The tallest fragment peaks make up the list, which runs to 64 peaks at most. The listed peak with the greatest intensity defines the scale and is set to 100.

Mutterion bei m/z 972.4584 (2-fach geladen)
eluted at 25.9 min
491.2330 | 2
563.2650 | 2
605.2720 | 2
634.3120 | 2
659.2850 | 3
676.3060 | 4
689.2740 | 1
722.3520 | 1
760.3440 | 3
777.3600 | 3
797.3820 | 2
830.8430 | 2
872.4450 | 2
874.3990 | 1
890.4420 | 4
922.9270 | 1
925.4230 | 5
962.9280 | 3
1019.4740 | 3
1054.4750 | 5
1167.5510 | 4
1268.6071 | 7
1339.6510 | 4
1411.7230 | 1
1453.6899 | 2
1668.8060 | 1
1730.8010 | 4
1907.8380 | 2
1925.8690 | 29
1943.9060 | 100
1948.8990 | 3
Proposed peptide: VNNYNATLEQYAEAESK
Est. probability: 99%
Modifications: none
Theoretical neutral mass: 1942.8908 Da
Share of listed intensity explained: 78%
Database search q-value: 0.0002
Termini: one end was not made by the enzyme
Peak labels: {"prec": 1943.9060, "y11": 1268.6071, "y8": 925.4230, "y9": 1054.4750, "y15": 1730.8010, "y12": 1339.6510, "b6": 676.3060, "b8": 890.4420, "y10": 1167.5510, "b6-NH3": 659.2850, "b9": 1019.4740, "b7": 777.3600, "b7-NH3": 760.3440, "b8-H2O": 872.4450, "b5": 605.2720, "y13": 1453.6899, "y7": 797.3820, "y6": 634.3120, "b4": 491.2330, "y5": 563.2650, "y16^2": 922.9270}

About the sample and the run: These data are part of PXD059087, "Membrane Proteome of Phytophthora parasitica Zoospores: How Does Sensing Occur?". The sample comes from Phytophthora nicotianae. Sample conditions: material: zoospore flagella membrane fraction; time: zoospore stage; medium: V8 liquid medium, then 2% water agar for 7 days, zoospores released in water; extract: membrane-enriched (Mem-PER), SDS-PAGE gel band in-gel tryptic digest. Enzymatic digestion was performed using trypsin. The mass spectrometer used for acquisition was timsTOF Pro.